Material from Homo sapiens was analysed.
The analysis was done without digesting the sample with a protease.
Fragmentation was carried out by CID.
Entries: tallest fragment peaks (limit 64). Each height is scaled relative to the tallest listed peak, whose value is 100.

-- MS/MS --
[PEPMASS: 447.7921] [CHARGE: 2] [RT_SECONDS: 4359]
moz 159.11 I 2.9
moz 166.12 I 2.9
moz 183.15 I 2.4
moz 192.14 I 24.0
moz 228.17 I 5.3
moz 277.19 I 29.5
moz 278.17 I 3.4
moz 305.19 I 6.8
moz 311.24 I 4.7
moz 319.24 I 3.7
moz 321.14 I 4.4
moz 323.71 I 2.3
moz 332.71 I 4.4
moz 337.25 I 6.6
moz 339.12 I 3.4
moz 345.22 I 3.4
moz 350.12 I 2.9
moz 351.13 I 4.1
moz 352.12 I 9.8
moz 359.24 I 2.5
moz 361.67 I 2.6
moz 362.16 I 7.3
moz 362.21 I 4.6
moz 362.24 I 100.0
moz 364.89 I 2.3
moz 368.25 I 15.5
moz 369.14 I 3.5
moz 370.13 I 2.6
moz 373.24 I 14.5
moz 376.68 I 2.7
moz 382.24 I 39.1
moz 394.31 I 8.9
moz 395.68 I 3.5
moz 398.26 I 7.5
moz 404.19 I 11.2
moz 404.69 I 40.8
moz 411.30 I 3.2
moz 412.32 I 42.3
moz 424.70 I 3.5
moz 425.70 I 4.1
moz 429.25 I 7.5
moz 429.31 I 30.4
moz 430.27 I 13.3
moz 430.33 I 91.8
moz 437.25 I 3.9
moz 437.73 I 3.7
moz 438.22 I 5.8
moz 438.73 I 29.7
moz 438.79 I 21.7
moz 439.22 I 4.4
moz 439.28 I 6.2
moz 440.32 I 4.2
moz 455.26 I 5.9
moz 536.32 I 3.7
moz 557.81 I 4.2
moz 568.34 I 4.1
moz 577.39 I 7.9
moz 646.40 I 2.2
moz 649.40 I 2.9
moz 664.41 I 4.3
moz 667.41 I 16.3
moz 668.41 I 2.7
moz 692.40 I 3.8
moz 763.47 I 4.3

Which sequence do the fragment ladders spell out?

Precursor m/z = 447.7921, charge = 2+, neutral mass = 893.570 Da.

We read the y series from the C-terminus, starting from water plus a proton (19.018):
y(n) 455.26: +436.24 = an unresolved gap
y(n) 568.34: +113.08 = L/I
y(n) 667.41: +99.07 = V
What is left from the last y ion to MH+: 227.17 = a gap consistent with K + V

Here is the b series, read from the N-terminus and starting from a proton (1.007):
b2 228.17: +227.16 = a gap consistent with K + V
b4 440.32: +212.15 = a gap consistent with L/I + V
b5 577.39: +137.07 = H
b6 664.41: +87.02 = S
b7 763.47: +99.06 = V
Step from the final b ion to the whole peptide (MH+ - H2O): 113.10 = L/I

The steps fix <gap 227.16>VLHSVL, where a mass stands for residues that they leave open. L = Leu or Ile.

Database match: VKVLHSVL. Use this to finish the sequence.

VK accounts for the 227.16 gap (calc. 227.163).
The whole peptide comes to 893.570 Da, against 893.570 measured.

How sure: 99%
Marked peaks: 455.26 y4, 568.34 y5, 667.41 y6, 398.26 y7(2+), 228.17 b2, 440.32 b4, 577.39 b5, 664.41 b6, 332.71 b6(2+), 763.47 b7, 382.24 b7(2+), 437.25 y4-H2O, 649.40 y6-H2O, 646.40 b6-H2O, 323.71 b6-H2O(2+), 373.24 b7-H2O(2+), 438.79 p-H2O(2+), 439.28 p-NH3(2+)